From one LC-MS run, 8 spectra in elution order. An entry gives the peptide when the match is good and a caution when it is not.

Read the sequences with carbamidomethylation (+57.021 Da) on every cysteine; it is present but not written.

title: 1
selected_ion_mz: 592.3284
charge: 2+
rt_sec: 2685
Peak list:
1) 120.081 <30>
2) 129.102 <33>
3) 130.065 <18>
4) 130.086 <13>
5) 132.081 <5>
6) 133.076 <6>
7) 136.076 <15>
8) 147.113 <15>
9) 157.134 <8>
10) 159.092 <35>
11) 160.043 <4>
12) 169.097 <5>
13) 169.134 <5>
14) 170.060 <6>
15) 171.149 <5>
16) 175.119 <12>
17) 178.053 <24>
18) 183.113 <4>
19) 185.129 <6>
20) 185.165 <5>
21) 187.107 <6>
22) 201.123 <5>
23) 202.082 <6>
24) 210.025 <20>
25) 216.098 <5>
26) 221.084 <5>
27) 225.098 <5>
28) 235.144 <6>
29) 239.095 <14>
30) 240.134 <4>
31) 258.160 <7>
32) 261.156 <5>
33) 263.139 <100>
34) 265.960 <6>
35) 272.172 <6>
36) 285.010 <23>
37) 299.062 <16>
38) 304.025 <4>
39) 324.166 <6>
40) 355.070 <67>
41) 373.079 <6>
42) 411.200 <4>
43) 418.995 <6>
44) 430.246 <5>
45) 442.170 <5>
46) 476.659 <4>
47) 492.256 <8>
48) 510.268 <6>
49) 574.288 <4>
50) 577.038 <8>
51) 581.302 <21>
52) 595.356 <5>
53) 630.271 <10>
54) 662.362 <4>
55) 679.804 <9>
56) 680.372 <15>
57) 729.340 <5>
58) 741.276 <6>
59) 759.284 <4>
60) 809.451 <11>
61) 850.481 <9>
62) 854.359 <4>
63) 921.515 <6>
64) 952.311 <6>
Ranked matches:
- SVHSVAVIGAPF - 99%
PTMs: none | Explained intensity: 30% | Cleavages seen: 8 of 11 | Taxon: Homo sapiens | Order not fixed by the main ion series: S1-V2, I8-G9, P11-F12
Identified fragments: [(120.081, "imm(F)"), (169.097, "b2-H2O"), (187.107, "b2"), (263.139, "y2"), (324.166, "b3"), (411.200, "b4"), (492.256, "b5-H2O"), (510.268, "b5"), (581.302, "b6"), (662.362, "b7-H2O"), (680.372, "b7"), (850.481, "b9"), (921.515, "b10")]

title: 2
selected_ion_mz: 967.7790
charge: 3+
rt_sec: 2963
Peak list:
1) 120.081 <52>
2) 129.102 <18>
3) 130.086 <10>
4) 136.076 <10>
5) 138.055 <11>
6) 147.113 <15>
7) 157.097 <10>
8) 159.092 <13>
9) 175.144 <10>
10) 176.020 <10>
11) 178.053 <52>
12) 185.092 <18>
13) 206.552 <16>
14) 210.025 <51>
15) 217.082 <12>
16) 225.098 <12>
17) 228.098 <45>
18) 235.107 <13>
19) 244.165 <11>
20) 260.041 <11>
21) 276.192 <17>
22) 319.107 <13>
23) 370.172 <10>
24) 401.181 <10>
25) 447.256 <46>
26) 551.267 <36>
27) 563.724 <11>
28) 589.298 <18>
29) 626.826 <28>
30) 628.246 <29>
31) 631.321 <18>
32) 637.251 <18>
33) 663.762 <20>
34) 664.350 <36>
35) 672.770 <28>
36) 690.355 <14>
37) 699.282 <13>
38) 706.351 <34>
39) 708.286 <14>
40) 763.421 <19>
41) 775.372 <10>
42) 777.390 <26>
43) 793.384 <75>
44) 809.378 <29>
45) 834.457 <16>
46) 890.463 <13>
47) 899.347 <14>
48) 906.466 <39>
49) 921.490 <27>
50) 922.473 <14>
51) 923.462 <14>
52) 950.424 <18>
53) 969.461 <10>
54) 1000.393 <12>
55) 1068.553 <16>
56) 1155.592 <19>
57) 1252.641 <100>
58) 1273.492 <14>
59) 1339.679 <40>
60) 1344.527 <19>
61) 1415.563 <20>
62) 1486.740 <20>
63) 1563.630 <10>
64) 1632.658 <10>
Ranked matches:
- N[+0.9840]GSETHTGNTGSEAAFSPSFSAVISTSEK - 50%
- NGSETHTGN[+0.9840]TGSEAAFSPSFSAVISTSEK - 30%
The site of the modification is ambiguous.
Identified fragments for the first candidate: [(120.081, "imm(F)"), (129.102, "y1-H2O"), (130.086, "y1-NH3"), (147.113, "y1"), (157.097, "internal SP-CO"), (185.092, "internal SP"), (217.082, "internal SE"), (235.107, "internal FS"), (551.267, "y5"), (563.724, "b12-H2O++"), (589.298, "internal PSFSAV"), (626.826, "y12++"), (628.246, "b13-H2O++"), (637.251, "b13++"), (663.762, "b14-H2O++"), (664.350, "y6"), (672.770, "b14++"), (699.282, "b15-H2O++"), (708.286, "b15++"), (763.421, "y7"), (834.457, "y8"), (899.347, "b9"), (921.490, "y9"), (1000.393, "b10"), (1068.553, "y10"), (1155.592, "y11"), (1252.641, "y12"), (1273.492, "b13"), (1339.679, "y13"), (1344.527, "b14"), (1415.563, "b15"), (1486.740, "y14"), (1632.658, "b17-NH3")]

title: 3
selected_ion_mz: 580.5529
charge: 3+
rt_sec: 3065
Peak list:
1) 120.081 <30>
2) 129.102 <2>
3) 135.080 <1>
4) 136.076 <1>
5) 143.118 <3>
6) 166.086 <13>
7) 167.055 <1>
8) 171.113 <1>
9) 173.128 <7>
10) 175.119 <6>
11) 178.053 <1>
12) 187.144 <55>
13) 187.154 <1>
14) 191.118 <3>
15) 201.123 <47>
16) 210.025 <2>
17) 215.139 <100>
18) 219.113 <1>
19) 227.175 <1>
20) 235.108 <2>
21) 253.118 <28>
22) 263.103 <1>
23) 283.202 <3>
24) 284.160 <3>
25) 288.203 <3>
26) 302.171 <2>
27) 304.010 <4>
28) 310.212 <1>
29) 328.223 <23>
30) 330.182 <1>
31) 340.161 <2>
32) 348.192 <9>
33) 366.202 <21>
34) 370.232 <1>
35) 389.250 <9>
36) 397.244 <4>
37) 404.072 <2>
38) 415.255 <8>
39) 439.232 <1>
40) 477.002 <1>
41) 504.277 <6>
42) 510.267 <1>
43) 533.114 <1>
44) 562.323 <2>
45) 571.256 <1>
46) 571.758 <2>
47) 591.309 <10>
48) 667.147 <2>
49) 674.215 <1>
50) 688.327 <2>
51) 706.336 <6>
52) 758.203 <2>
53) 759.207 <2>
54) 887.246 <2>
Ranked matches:
- FAMEPEEFDSDTLR + an iron(III) ion in place of three protons (+52.911 Da) (site open) - 75%
Identified fragments: [(120.081, "imm(F)"), (175.119, "y1"), (191.118, "a2"), (219.113, "b2"), (288.203, "y2"), (389.250, "y3"), (504.277, "y4"), (591.309, "y5"), (688.327, "y6-H2O"), (706.336, "y6"), (758.203, "b6"), (887.246, "b7")]

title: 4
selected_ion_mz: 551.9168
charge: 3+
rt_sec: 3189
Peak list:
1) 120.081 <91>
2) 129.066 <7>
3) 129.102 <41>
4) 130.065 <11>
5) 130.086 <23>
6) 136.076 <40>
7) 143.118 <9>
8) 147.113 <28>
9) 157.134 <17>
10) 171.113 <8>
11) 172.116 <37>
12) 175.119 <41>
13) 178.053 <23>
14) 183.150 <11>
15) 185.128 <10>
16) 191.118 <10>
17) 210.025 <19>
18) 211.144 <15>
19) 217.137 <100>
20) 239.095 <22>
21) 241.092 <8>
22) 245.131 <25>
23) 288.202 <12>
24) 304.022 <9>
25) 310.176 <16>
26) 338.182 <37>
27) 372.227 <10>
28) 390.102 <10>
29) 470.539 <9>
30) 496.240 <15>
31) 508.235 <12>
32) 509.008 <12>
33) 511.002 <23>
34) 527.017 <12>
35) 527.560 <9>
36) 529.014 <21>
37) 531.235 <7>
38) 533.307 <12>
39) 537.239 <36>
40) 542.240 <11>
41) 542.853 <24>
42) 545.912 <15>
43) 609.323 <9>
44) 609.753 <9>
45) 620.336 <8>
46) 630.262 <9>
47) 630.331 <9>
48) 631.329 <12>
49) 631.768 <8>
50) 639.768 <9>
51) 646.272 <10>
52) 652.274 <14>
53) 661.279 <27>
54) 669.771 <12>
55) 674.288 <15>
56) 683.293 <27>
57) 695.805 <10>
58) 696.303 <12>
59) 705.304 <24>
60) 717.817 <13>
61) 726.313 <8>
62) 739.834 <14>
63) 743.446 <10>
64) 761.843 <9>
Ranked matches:
- MLFETLTCSSGTLR and a calcium ion in place of two protons (+37.947 Da), position not fixed by the fragments - 90%
Taxon: Homo sapiens
Identified fragments: [(120.081, "imm(F)"), (175.119, "y1"), (217.137, "a2"), (245.131, "b2"), (288.202, "y2"), (372.227, "y3-NH3"), (470.539, "y12+++"), (508.235, "y13+++"), (533.307, "y5"), (545.912, "parent-H2O+++"), (620.336, "y6"), (631.768, "y11++"), (696.303, "y12-H2O++"), (705.304, "y12++"), (761.843, "y13++")]

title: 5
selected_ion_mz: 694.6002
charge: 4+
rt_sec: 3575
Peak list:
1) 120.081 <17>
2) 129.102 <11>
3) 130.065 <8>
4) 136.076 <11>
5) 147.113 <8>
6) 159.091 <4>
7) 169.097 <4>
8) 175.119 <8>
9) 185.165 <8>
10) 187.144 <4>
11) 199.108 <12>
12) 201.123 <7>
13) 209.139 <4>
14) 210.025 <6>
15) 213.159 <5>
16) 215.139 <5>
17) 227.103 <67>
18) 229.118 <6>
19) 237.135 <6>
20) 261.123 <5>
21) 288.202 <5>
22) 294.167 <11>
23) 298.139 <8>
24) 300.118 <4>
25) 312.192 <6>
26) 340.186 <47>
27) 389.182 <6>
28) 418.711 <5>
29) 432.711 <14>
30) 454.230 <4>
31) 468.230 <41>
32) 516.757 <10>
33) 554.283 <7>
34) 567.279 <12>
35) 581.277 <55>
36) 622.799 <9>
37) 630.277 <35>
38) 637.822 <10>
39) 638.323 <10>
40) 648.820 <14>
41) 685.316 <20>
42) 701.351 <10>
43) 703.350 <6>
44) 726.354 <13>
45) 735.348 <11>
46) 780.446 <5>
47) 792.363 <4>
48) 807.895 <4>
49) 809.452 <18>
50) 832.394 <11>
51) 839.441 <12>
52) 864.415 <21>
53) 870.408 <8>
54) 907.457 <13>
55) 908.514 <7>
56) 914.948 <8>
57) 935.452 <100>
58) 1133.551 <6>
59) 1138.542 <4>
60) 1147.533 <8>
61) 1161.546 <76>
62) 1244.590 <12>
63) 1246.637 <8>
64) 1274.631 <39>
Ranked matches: unknown

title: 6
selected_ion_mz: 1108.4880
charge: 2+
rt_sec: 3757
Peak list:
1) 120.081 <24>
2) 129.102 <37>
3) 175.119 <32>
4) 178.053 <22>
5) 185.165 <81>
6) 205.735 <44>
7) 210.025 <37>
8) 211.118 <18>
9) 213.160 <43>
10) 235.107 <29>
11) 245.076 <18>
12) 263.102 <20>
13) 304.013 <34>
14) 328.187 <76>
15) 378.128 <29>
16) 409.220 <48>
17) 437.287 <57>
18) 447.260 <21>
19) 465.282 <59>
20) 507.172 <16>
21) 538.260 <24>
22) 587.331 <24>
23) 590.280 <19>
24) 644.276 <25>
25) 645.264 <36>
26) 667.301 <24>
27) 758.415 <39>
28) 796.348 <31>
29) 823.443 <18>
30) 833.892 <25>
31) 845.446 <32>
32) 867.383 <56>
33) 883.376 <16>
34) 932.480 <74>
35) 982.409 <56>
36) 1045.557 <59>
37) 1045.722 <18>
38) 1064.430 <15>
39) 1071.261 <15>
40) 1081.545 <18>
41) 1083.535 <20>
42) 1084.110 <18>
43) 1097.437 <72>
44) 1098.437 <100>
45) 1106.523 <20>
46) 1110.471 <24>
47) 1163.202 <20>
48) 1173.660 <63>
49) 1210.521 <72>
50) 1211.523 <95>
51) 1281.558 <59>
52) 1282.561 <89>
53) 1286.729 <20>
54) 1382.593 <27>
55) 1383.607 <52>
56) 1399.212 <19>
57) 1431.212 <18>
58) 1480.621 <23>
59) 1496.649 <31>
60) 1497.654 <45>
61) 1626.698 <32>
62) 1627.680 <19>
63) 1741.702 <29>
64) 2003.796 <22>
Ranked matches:
- VIDFDEN[+0.9840]TALDDAEEESFR - 70%
- VIDFDENTALDDAEEESFR isolated at M+1 - 20%
Either deamidation, or the instrument picked a heavier isotope.
Taxon: Homo sapiens
Identified fragments for the first candidate: [(120.081, "imm(F)"), (175.119, "y1"), (185.165, "a2"), (213.160, "b2"), (328.187, "b3"), (378.128, "internal DFD"), (409.220, "y3"), (507.172, "internal DFDE"), (538.260, "y4"), (590.280, "b5"), (667.301, "y5"), (796.348, "y6"), (867.383, "y7"), (982.409, "y8"), (1097.437, "y9"), (1210.521, "y10"), (1211.523, "y10 13C"), (1281.558, "y11"), (1282.561, "y11 13C"), (1382.593, "y12"), (1480.621, "y13-NH3"), (1741.702, "y15"), (2003.796, "y17")]

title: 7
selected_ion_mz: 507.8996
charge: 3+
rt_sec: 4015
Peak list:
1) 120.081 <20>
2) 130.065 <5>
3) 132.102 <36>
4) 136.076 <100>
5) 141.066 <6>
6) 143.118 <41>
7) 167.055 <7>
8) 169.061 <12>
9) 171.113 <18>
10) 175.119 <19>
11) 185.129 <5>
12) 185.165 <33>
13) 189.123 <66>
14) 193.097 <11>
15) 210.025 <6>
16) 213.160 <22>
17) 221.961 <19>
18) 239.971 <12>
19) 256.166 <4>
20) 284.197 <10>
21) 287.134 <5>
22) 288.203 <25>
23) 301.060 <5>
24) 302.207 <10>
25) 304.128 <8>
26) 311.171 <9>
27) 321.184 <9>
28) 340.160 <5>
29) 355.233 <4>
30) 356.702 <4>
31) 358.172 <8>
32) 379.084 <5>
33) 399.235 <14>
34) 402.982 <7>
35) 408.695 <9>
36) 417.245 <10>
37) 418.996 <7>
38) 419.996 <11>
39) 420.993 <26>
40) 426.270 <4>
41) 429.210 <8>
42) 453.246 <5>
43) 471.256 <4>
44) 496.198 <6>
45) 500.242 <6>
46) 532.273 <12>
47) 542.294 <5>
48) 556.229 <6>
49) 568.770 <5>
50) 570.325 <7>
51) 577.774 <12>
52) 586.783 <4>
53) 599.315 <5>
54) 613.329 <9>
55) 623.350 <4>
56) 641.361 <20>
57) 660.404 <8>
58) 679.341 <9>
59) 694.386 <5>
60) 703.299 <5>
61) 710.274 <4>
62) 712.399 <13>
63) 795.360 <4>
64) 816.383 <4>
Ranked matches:
- EGYGDALLFDELR and an aluminium ion in place of three protons (+23.958 Da), position not fixed by the fragments - 90%
Taxon: Homo sapiens
Identified fragments: [(120.081, "imm(F)"), (136.076, "imm(Y)"), (169.061, "b2-H2O"), (175.119, "y1"), (288.203, "y2"), (399.235, "y3-H2O"), (408.695, "y6++"), (417.245, "y3"), (556.229, "y4"), (577.774, "y10-H2O++"), (586.783, "y10++"), (703.299, "y5"), (816.383, "y6")]

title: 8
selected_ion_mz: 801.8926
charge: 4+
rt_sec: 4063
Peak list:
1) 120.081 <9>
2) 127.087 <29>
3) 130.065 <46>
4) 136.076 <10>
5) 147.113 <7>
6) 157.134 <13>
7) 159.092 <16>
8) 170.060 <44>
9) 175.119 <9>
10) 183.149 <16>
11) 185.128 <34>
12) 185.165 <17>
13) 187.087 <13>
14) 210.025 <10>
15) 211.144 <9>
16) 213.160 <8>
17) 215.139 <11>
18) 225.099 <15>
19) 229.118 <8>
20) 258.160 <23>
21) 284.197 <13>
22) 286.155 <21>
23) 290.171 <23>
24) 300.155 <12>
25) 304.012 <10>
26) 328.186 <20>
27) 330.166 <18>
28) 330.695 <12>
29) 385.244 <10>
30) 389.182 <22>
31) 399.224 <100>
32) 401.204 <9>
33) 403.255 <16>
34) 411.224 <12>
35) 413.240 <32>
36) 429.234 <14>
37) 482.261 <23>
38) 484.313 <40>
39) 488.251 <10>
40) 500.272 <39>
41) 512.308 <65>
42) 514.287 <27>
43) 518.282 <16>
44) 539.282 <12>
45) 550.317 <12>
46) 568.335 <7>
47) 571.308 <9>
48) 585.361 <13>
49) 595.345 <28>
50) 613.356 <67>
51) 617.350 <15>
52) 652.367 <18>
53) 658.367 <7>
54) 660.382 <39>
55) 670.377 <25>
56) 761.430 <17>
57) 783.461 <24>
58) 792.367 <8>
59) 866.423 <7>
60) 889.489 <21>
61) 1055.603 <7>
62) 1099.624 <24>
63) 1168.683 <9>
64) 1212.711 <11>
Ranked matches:
- VWSLTGQVAEDRFPESHLPIQTPGAFLR plus an iron(III) ion in place of three protons (+52.911 Da), site not determined - 40%
Identified fragments: [(120.081, "imm(F)"), (159.092, "imm(W)"), (175.119, "y1"), (258.160, "a2"), (286.155, "b2"), (330.695, "y6++"), (550.317, "y10++"), (660.382, "y6"), (761.430, "y7"), (889.489, "y8"), (1099.624, "y10"), (1212.711, "y11")]

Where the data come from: Source species: Homo sapiens. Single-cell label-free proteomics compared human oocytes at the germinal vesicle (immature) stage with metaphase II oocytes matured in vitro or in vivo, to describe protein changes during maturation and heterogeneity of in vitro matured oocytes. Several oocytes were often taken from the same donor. Single oocytes lysed in RapiGest, reduced with DTT, alkylated with iodoacetamide, digested with trypsin, desalted on StageTips; label-free LC-MS/MS on a Q Exactive HF. Recorded for this sample: material: oocyte (single cell); time: germinal vesicle stage; treatment: none (immature). Protein cleavage by trypsin. The instrument in this experiment was Q Exactive HF; ions were fragmented by HCD.